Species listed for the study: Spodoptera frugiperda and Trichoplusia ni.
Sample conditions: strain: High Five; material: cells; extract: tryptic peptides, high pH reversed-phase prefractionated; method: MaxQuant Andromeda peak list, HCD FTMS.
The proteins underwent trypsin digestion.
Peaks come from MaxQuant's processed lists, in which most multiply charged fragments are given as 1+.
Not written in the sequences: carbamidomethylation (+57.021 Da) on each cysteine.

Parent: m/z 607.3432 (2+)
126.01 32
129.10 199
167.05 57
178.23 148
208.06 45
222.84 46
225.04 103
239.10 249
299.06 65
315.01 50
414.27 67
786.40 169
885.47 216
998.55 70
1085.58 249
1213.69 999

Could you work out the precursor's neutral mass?
From (m/z − 1.00728) × 2 we get 1212.672 Da.

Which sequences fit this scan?
#1 KSIVEENPGIK, confident, 99%

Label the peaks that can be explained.
y1-H2O 129.10, y4 414.27, y7 786.40, y8 885.47, y9 998.55, y10 1085.58

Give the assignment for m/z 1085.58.
The annotation at m/z 1085.58 is y10, which stands for the last 10 residues (SIVEENPGIK), charge 1+.

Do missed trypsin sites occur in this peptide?
Total missed: 1 (after K1).